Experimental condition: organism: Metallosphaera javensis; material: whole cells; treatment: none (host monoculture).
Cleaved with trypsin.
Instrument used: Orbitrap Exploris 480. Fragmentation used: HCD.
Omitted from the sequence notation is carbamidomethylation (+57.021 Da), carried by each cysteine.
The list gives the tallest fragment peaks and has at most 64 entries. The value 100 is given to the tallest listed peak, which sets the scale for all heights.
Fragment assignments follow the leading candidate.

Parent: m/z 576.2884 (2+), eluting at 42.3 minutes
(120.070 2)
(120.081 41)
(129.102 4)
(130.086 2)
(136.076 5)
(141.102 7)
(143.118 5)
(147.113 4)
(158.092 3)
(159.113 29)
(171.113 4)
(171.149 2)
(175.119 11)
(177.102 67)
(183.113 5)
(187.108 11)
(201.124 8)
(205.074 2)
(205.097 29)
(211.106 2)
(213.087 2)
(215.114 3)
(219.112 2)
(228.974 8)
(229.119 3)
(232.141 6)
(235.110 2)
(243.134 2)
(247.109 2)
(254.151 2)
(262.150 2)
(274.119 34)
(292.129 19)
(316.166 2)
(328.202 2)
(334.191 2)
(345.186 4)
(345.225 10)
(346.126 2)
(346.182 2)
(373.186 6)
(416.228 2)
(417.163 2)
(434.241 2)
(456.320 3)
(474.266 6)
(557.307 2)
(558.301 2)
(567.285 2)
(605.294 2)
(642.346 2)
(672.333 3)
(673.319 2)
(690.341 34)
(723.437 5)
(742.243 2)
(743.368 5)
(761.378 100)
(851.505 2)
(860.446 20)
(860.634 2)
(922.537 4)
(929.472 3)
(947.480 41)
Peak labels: 175.119 = y1 +R | 232.141 = y2 +G | 345.225 = y3 +L | 474.266 = y4 +E | 690.341 = y6 +DT | 761.378 = y7 +A | 860.446 = y8 +V | 947.480 = y9 +S | 205.097 = b2 +GF | 292.129 = b3 +S | 158.092 = y1-NH3 | 215.114 = y2-NH3 | 328.202 = y3-NH3 | 557.307 = y5-H2O | 672.333 = y6-H2O | 673.319 = y6-NH3 | 743.368 = y7-H2O | 929.472 = y9-H2O | 274.119 = b3-H2O | 373.186 = b4-H2O | 177.102 = a2 | 567.285 = p-H2O++ | 143.118 = internal-VA-CO | 159.113 = internal-SV-CO | 171.113 = internal-VA | 187.108 = internal-SV | 235.110 = internal-FS | 243.134 = internal-EL | 346.126 = internal-DTE | 417.163 = internal-ADTE | 120.081 = imm F
What it could be: {"GFSVADTELGR": "near certain, 99%"}
Modifications: none | Chemical formula: C49H78N14O18 | Mass error: +0.3 ppm | Intensity explained: 84% | Cleavages seen: 8 of 10 | Neutral mass: 1150.562 Da